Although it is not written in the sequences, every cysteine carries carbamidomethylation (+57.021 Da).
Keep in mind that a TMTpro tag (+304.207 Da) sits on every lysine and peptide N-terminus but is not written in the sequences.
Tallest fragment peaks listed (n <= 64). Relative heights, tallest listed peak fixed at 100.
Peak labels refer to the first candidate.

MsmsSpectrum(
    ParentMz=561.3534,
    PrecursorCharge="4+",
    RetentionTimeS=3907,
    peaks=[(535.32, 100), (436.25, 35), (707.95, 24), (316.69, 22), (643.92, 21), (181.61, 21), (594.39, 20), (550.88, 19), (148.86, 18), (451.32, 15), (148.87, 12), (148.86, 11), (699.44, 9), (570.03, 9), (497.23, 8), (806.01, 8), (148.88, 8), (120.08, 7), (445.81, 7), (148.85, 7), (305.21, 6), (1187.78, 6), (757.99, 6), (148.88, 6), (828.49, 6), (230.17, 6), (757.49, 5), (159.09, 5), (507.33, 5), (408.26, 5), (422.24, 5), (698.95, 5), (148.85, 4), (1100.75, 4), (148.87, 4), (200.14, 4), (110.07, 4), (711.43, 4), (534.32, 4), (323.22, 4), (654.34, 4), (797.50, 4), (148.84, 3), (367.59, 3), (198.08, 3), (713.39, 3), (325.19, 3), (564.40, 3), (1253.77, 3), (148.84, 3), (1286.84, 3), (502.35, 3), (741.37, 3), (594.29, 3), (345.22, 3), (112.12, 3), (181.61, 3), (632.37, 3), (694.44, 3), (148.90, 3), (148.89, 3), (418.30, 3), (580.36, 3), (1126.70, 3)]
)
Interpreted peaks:
  305.21 intact tag
  325.19 int(PVQ)
  345.22 y3
  367.59 y7+++
  408.26 a1
  422.24 int(PPVQ)
  436.25 b1
  445.81 y5++
  502.35 y6++
  507.33 a2
  535.32 b2
  550.88 y7++
  570.03 y13+++
  594.39 y8++
  632.37 b3
  643.92 y9++
  698.95 y10-H2O++
  699.44 y10-NH3++
  707.95 y10++
  757.49 y11++
  757.99 y11++ isotope
  797.50 y12-NH3++
  806.01 y12++
  828.49 b5
  1100.75 y7
  1187.78 y8
  1286.84 y9
Likeliest peptide: MVPPVQVSPLIKLGR (confidence 99%)
Molecular formula: C91[13C]14H182N22[15N]4O24S
Error: -2.1 ppm
Species: Homo sapiens
Precursor neutral mass: 2241.384 Da
Order not shown by the fragments: I11-K12, L13-R15

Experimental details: The sample derives from Homo sapiens. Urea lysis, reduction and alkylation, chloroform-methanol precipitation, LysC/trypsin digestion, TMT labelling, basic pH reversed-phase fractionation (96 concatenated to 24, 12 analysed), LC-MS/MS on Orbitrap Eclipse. Experimental condition: material: Merkel cell carcinoma cells. The proteins underwent trypsin digestion. Run on Orbitrap Eclipse, fragmented with HCD.